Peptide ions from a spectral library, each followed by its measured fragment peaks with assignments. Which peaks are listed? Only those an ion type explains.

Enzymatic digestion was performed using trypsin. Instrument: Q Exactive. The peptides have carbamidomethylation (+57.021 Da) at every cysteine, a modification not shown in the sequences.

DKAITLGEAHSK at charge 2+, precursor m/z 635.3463
• 110.071 → 35 [immonium H]
• 129.103 → 100 [y1-H2O]
• 130.086 → 8 [y1-NH3]
• 147.113 → 8 [y1]
• 226.119 → 36 [b2-H2O]
• 244.129 → 38 [b2]
• 297.155 → 17 [b3-H2O]
• 315.165 → 22 [b3]
• 371.204 → 11 [y3]
• 442.242 → 7 [y4]
• 628.303 → 10 [y6]
• 842.435 → 47 [y8]
• 955.521 → 12 [y9]
Certainty: secure

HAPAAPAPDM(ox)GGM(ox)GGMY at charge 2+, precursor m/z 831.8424
• 104.054 → 20 [immonium M]
• 110.072 → 29 [immonium H]
• 136.076 → 8 [immonium Y]
• 181.109 → 35 [a2]
• 182.082 → 9 [y1]
• 209.104 → 100 [b2]
• 240.135 → 29 [int(APA)]
• 262.086 → 8 [int(M(ox)GG)]
• 311.172 → 4 [int(APAA)]
• 313.120 → 6 [y2]
• 337.188 → 5 [int(PAAP)]
• 349.200 → 3 [a4]
• 360.123 → 7 [int(PDM(ox))]
• 377.194 → 22 [b4]
• 381.178 → 3 [int(PAPD)]
• 408.225 → 21 [int(PAAPA)]
• 417.146 → 3 [int(PDM(ox)G)]
• 420.237 → 7 [a5]
• 448.231 → 33 [b5]
• 474.168 → 5 [int(PDM(ox)GG)]
• 588.328 → 8 [a7]
• 616.322 → 45 [b7]
• 618.762 → 2 [b13^2]
• 621.206 → 2 [int(PDM(ox)GGM(ox))]
• 828.402 → 4 [b9]
• 983.357 → 16 [y10-CH4SO]
• 1047.358 → 5 [y10]
• 1089.483 → 11 [b12]
• 1151.454 → 2 [y12-CH4SO]
Certainty: secure

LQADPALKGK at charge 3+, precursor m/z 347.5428
• 101.108 → 2 [immonium K]
• 129.103 → 100 [y1-H2O]
• 130.087 → 13 [y1-NH3]
• 147.113 → 13 [y1]
• 187.108 → 4 [y2-NH3]
• 204.135 → 37 [y2]
• 225.124 → 6 [b2-NH3]
• 242.151 → 11 [b2]
• 282.183 → 11 [int(PAL)]
• 284.124 → 7 [int(ADP)]
• 313.189 → 1 [b3]
• 313.225 → 1 [int(ALK)]
• 314.220 → 6 [y3-H2O]
• 315.132 → 1 [int(QAD)]
• 315.204 → 2 [y3-NH3]
• 332.230 → 29 [y3]
• 370.243 → 2 [int(ALKG)]
• 397.209 → 1 [int(DPAL)]
• 410.278 → 6 [int(PALK)]
• 411.188 → 1 [b4-NH3]
• 427.301 → 1 [y4-H2O]
• 428.212 → 2 [b4]
• 445.315 → 19 [y4]
• 467.298 → 1 [int(PALKG)]
• 516.353 → 31 [y5]
• 613.404 → 68 [y6]
Certainty: secure